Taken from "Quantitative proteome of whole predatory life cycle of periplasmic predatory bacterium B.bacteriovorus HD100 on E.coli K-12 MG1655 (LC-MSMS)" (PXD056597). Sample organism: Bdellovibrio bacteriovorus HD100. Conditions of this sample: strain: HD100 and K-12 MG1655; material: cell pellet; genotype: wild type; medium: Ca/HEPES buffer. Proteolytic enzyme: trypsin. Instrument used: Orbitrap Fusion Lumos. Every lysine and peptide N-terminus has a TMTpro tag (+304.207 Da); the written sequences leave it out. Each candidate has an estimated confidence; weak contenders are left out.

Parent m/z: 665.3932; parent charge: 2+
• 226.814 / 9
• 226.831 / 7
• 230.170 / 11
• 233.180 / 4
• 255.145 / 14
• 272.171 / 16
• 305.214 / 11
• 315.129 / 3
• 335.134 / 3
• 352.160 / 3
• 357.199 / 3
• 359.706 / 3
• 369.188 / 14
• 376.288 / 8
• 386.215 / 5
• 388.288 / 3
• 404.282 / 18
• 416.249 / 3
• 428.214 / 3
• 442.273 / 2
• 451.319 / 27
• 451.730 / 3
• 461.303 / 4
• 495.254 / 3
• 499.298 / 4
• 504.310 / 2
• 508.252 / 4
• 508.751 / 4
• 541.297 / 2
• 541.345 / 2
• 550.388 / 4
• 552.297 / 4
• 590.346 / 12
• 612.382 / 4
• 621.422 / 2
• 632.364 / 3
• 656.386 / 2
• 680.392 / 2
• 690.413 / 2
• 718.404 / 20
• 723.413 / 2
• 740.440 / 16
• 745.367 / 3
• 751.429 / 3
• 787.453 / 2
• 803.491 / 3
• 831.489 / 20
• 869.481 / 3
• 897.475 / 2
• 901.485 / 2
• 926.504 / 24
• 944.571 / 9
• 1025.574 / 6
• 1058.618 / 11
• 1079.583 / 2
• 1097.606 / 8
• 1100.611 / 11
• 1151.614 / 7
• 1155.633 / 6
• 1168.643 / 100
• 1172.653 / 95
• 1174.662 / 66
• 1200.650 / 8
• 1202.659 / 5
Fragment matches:
| m/z | ion |
|---|---|
| 255.145 | y2-17 |
| 272.171 | y2 |
| 305.214 | intact tag |
| 315.129 | internal GEQ |
| 369.188 | y3-17 |
| 376.288 | a1 |
| 386.215 | y3 |
| 404.282 | b1 |
| 428.214 | internal GEQL |
| 461.303 | b2 |
| 499.298 | y4 |
| 590.346 | b3 |
| 612.382 | y5 |
| 656.386 | p-18^2+ |
| 690.413 | a4 |
| 718.404 | b4 |
| 723.413 | y6-17 |
| 740.440 | y6 |
| 803.491 | a5 |
| 831.489 | b5 |
| 869.481 | y7 |
| 926.504 | y8 |
| 944.571 | b6 |
| 1058.618 | b7 |
Best hit: VGEQLLNPR (0.99)
Modifications: only the fixed ones
Elemental formula: C52[13C]7H101N15[15N]2O17
Monoisotopic mass: 1328.7737 Da
Cleavages seen: 7 of 8
Measured neutral mass: 1328.772 Da
Order not fixed by the main ion series: P8-R9